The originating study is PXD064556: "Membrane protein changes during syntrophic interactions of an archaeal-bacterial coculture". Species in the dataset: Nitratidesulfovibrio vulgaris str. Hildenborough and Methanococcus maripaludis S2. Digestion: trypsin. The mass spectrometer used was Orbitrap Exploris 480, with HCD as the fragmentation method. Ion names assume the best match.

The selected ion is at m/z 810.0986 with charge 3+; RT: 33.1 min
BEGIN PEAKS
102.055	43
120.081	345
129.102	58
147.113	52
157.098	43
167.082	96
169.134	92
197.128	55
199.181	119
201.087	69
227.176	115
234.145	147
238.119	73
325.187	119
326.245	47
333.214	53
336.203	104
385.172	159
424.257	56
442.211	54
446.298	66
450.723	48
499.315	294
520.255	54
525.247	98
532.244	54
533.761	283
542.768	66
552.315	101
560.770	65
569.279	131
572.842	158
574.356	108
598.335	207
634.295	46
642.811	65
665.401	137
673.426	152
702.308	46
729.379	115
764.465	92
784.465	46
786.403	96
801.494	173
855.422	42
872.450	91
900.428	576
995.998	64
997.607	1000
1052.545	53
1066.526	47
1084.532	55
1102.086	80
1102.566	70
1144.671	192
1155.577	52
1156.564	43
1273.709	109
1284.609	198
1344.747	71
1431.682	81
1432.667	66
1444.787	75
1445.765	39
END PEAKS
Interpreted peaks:
147.11  y1 +K
234.15  y2 +S
333.21  y3 +V
446.30  y4 +L
574.36  y5 +Q
673.43  y6 +V
801.49  y7 +Q
997.61  y9 +PV
499.32  y9 2+
1144.67  y10 +F
572.84  y10 2+
1273.71  y11 +E
1344.75  y12 +A
336.20  b3 +VVH
598.34  b5 +YV
729.38  b6 +M
786.40  b7 +G
900.43  b8 +N
450.72  b8 2+
1084.53  b10 +PS
542.77  b10 2+
1155.58  b11 +A
1284.61  b12 +E
642.81  b12 2+
1431.68  b13 +F
129.10  y1-H2O
784.47  y7-NH3
442.21  b8-NH3 2+
1066.53  b10-H2O
533.76  b10-H2O 2+
569.28  b11-H2O 2+
634.30  b12-NH3 2+
872.45  a8
169.13  int PV-CO
197.13  int PV
201.09  int AE
325.19  int PVQ
385.17  int PSAE
424.26  int PVQV
532.24  int PSAEF
552.32  int PVQVQ
665.40  int PVQVQL
102.06  E immonium
120.08  F immonium
Top candidate: VVHYVMGNPSAEFPVQVQLVSK, secure, 99%
Chemical formula: C111H174N28O31S
Mass error: +4.9 ppm
Backbone bonds with an ion: 16 of 21
Protein match: Large ribosomal subunit protein uL16 (rpl10e, Q6LXR0)
Location: 31-52
Taxon: Methanococcus maripaludis
Neutral mass: 2427.274 Da